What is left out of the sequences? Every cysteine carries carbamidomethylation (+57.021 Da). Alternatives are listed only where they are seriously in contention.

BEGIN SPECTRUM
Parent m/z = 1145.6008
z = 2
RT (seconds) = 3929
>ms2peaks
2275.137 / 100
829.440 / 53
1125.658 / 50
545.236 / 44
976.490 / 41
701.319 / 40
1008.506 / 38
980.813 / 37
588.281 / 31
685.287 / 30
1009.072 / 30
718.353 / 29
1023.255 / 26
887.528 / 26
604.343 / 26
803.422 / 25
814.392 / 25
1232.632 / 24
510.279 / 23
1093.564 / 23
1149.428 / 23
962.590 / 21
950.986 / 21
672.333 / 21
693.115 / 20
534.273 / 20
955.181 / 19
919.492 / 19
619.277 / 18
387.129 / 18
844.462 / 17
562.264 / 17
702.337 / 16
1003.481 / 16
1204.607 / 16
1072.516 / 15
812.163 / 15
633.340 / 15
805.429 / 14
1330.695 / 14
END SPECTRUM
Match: GNYNLGVLEQIIFPEIDIDK (90%)
PTMs: none | Calculated mass: 2289.1893 Da | Intensity explained: 22% | Cleavages seen: 5 of 19 | Precursor neutral mass: 2289.187 Da | Order taken from the database: G1-L5, L8-I12, P14-K20
Interpreted peaks:
m/z 545.236: b5-17
m/z 562.264: b5
m/z 619.277: b6
m/z 701.319: b7-17
m/z 718.353: b7
m/z 829.440: y7
m/z 976.490: y8

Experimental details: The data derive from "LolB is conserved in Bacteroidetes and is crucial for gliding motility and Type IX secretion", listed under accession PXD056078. This one is from Flavobacterium johnsoniae. Proteins were digested with trypsin. Acquisition was done on timsTOF Pro.